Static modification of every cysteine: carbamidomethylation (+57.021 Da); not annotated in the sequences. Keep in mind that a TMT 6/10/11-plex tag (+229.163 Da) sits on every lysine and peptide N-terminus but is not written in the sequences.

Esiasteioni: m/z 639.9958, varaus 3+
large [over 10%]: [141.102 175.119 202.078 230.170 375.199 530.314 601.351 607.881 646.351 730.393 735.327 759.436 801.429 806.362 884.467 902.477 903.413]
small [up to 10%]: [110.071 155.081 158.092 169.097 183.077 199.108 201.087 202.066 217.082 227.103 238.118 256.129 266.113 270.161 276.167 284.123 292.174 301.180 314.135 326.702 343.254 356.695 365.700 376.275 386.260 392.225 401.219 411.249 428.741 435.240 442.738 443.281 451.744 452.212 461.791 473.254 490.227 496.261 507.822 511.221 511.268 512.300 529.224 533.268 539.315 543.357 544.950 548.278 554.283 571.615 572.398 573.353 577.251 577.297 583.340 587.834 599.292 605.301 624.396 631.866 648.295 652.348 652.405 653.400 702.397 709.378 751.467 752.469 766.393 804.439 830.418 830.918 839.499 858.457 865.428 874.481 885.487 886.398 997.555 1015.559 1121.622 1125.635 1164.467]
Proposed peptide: GVGSAEATIPASASDAER [99%]
Mods: only the fixed ones; Formula: C76[13C]4H133N22[15N]O31; Precursor error: +0.7 ppm; Share of listed intensity explained: 55%; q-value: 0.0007; Observed mass: 1916.966 Da
Matched peaks: {"903.413": "y9", "884.467": "b8-H2O", "730.393": "b6", "601.351": "b5", "902.477": "b8", "801.429": "b7", "735.327": "y7", "175.119": "y1", "230.170": "whole tag", "375.199": "y3", "530.314": "b4", "806.362": "y8", "141.102": "PA-CO internal", "452.212": "y9++", "169.097": "PA internal", "201.087": "AE internal", "256.129": "PAS internal", "573.353": "a5", "1015.559": "b9", "183.077": "AE-H2O internal", "443.281": "b3", "874.481": "a8", "512.300": "b4-H2O", "386.260": "b2", "648.295": "y6", "490.227": "y4", "158.092": "y1-NH3", "702.397": "a6", "997.555": "b9-H2O", "583.340": "b5-H2O", "238.118": "PAS-H2O internal", "529.224": "PASASD internal"}

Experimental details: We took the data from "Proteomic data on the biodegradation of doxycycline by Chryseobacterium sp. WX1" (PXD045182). The sample under study is from Chryseobacterium sp. P567. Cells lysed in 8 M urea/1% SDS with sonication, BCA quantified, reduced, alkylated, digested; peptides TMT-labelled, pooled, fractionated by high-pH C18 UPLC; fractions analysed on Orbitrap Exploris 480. Experimental condition: strain: WX1; material: cells; time: 24 h; medium: doxycycline degradation medium. Digested with trypsin. Precursors were fragmented using HCD; instrument: Orbitrap Exploris 480.